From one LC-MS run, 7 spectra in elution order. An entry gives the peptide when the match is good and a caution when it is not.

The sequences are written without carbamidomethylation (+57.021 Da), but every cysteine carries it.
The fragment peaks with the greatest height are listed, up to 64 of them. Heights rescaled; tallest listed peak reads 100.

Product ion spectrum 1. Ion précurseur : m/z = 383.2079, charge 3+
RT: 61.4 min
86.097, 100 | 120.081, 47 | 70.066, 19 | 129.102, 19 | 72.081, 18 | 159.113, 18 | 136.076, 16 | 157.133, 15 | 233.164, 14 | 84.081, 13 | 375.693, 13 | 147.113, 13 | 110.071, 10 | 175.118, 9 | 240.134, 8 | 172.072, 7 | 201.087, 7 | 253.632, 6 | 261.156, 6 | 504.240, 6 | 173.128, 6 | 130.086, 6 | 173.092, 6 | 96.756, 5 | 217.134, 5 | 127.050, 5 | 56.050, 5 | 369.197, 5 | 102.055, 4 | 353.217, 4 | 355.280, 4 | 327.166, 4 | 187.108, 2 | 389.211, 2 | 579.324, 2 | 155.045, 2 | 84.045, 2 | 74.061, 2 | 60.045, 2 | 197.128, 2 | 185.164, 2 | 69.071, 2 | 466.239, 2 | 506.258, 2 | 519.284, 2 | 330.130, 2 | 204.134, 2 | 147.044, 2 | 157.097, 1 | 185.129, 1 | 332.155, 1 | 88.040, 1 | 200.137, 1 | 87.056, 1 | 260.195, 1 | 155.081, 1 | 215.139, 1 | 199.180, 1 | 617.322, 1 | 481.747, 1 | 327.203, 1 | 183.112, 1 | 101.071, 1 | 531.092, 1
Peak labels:
70.07,imm P
86.10,imm L/I
87.06,imm N
110.07,imm H
120.08,imm F
155.05,b(2)-NH3
172.07,b(2)
175.12,y(1)
253.63,y(4)++
327.17,y(5)++
369.20,y(3)
375.69,y(6)++
506.26,y(4)
Call: GNIIPFHGHR
Certainty: 0.60
Could also be: anything else 0.40

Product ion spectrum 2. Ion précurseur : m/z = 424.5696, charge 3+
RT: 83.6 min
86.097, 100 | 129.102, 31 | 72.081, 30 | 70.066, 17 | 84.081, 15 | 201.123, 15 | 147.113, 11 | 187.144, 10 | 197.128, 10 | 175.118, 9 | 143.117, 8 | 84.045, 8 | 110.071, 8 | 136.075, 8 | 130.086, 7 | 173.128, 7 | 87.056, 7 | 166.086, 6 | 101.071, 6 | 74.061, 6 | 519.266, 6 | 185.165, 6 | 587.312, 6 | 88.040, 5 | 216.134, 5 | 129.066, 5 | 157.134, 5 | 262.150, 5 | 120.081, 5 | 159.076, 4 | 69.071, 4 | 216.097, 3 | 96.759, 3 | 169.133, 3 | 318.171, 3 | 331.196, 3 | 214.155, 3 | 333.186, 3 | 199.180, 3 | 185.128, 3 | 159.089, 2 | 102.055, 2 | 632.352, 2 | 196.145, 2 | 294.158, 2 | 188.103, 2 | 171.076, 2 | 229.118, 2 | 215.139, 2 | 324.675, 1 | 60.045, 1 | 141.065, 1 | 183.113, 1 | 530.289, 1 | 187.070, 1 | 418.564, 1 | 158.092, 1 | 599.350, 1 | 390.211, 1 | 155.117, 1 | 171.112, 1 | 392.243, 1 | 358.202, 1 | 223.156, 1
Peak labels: -
Call: no reliable match

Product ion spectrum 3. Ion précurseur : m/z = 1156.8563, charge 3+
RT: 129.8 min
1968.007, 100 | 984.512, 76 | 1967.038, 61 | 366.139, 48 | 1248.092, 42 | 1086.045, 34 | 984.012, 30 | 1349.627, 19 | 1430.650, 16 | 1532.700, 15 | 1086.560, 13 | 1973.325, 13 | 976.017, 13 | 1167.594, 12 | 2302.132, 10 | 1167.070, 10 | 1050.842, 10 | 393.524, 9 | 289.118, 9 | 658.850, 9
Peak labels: -
Call: unknown

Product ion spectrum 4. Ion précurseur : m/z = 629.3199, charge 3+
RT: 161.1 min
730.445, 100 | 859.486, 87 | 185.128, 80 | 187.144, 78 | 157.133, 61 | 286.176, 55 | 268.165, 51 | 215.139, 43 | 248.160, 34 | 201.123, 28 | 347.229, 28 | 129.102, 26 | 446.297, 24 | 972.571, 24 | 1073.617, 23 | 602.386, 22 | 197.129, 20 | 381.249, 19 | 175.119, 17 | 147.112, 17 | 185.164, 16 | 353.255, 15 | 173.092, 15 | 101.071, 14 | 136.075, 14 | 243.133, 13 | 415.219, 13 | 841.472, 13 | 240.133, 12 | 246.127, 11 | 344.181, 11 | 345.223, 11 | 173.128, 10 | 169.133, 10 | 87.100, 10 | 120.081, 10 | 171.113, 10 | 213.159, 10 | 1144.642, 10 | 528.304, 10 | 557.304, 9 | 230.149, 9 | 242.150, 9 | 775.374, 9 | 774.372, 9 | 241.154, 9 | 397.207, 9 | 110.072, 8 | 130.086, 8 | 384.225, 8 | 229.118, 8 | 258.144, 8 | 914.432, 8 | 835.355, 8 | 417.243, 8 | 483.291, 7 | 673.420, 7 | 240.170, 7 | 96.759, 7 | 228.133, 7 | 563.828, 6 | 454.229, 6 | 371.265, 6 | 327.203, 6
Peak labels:
171.11,b(2)
175.12,y(1)
230.15,a(3)
240.13,b(3)-H2O
258.14,b(3)
345.22,y(3)
557.30,y(5)
Call: IGSLIDVNNCKDPDGLR
Certainty: 0.50
Could also be: anything else 0.50
Likely interfering peptide: IATLEGAGVVVTK [z=2] - y(1) 147.11, b(2) 185.13, y(2) 248.16, b(3) 286.18, y(3) 347.23, y(4) 446.30, b(5) 528.30, y(6) 602.39, y(7) 673.42, y(8) 730.45, y(9) 859.49, y(10) 972.57, y(11) 1073.62

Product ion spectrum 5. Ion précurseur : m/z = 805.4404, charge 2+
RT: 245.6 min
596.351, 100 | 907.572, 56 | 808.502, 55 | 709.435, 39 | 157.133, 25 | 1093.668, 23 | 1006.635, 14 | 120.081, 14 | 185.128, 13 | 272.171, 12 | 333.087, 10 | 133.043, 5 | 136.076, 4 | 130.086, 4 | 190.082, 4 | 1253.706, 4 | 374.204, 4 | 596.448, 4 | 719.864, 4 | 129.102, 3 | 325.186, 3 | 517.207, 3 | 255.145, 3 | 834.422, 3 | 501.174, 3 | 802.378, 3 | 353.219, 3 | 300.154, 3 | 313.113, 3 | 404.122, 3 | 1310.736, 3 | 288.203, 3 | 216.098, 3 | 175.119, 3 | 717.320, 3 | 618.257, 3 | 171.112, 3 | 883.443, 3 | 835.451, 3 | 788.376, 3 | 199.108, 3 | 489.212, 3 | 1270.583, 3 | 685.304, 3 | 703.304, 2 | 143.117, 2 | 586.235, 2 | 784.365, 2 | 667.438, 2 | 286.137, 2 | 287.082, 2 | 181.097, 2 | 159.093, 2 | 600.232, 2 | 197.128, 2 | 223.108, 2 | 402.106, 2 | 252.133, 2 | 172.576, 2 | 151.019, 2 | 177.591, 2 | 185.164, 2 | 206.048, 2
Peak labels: -
Call: no peptide assigned

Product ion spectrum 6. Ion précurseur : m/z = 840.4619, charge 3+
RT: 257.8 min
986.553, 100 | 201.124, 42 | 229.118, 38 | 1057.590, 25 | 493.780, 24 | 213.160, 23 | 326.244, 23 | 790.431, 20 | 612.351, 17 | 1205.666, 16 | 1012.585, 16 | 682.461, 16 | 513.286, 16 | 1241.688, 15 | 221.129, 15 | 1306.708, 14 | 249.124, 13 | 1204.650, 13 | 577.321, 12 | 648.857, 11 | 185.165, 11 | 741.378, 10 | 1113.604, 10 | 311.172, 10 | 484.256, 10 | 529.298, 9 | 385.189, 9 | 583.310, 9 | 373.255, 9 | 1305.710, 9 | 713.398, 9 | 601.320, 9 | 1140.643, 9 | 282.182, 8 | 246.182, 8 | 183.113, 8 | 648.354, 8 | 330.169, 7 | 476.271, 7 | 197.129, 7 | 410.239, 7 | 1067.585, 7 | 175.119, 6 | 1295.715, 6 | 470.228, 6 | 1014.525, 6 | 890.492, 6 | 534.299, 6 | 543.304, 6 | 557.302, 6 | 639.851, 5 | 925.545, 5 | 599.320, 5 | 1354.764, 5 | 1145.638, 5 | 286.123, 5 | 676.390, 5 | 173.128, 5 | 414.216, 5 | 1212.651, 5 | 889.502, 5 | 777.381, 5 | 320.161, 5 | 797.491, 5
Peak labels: -
Call: unidentified
Part of the spectrum fits: VETGTIKPGMVVTFAPVNVTTEVK [z=3] - b(2) 229.12, y(2) 246.18, b(3) 330.17, y(4) 476.27, y(5) 577.32, b(6) 601.32, y(6) 676.39, y(7) 790.43, y(8) 889.50, y(9) 986.55, b(10) 1014.53, y(10) 1057.59, b(11) 1113.60, y(11) 1204.65, y(12) 1305.71

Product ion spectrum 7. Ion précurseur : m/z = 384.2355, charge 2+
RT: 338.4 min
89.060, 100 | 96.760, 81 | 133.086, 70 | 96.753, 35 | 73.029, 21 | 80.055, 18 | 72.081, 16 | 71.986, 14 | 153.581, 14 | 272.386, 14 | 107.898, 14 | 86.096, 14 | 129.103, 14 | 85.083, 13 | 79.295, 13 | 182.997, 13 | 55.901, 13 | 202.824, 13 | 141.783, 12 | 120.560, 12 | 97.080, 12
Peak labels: -
Call: KAKGAHR
Certainty: 0.45
Could also be: anything else 0.55

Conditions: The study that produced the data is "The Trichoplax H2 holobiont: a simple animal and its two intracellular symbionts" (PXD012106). Species of origin: Trichoplax sp. H2. The sample: material: whole animals. Digestion: trypsin. For these measurements the instrument was Q Exactive and fragmentation was done by HCD.